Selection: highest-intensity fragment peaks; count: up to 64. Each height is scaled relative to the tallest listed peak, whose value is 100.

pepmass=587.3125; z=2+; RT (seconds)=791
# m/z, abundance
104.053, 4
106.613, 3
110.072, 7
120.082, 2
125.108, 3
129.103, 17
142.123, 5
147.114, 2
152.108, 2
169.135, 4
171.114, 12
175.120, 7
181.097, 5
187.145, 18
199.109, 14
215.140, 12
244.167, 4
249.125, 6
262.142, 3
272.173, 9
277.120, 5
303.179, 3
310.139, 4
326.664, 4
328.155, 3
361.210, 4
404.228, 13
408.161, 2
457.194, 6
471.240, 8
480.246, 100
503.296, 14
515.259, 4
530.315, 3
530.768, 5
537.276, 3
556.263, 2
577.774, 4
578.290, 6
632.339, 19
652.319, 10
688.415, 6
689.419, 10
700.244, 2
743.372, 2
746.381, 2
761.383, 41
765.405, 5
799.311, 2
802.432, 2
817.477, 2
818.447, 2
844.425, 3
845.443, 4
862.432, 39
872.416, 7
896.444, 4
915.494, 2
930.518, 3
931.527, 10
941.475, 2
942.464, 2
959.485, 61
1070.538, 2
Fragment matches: 175.120 (y1); 303.179 (y3); 404.228 (y4); 503.296 (y5); 632.339 (y6); 761.383 (y7); 862.432 (y8); 959.485 (y9); 480.246 (y9²⁺); 530.768 (y10²⁺); 215.140 (b2); 743.372 (y7-H2O); 844.425 (y8-H2O); 941.475 (y9-H2O); 942.464 (y9-NH3); 471.240 (y9-H2O²⁺); 187.145 (a2); 171.114 (int TP-CO); 181.097 (int TP-H2O); 199.109 (int TP); 310.139 (int PTE-H2O); 328.155 (int PTE); 457.194 (int PTEE); 556.263 (int PTEEV)
Sequence: LTPTEEVTGAR
Reliability: 0.99
Elemental formula: C49H84N14O19 | Monoisotopic mass: 1172.6037 Da | Precursor error: +5.7 ppm | Share of listed intensity explained: 69% | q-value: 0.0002 | From protein: 3-isopropylmalate dehydratase (DEACI_0558, A0A8S0XX40) | Protein positions: 648-658 | Taxon: Acididesulfobacillus acetoxydans | Precursor neutral mass: 1172.610 Da | Stretches of unproven order: G9-A10
Looks chimeric with: EFMIHNEPR/2 at m/z 586.78, with 272.173 (y2); 277.120 (b2); 408.161 (b3); 515.259 (y4); 652.319 (y5); 765.405 (y6); 896.444 (y7)

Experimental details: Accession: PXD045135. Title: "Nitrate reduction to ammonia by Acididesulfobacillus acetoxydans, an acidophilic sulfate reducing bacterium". Sample organism: Acididesulfobacillus acetoxydans. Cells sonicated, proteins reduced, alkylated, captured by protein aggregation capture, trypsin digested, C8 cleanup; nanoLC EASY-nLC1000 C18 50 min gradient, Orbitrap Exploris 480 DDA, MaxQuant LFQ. Conditions of this sample: strain: DSM 29876; material: cells; medium: anoxic basal medium with glycerol and yeast extract; time: mid-exponential phase; treatment: nitrate as electron acceptor (20 mM nitrate). Enzymatic digestion was performed using trypsin. Precursors were fragmented using HCD; instrument: Orbitrap Exploris 480.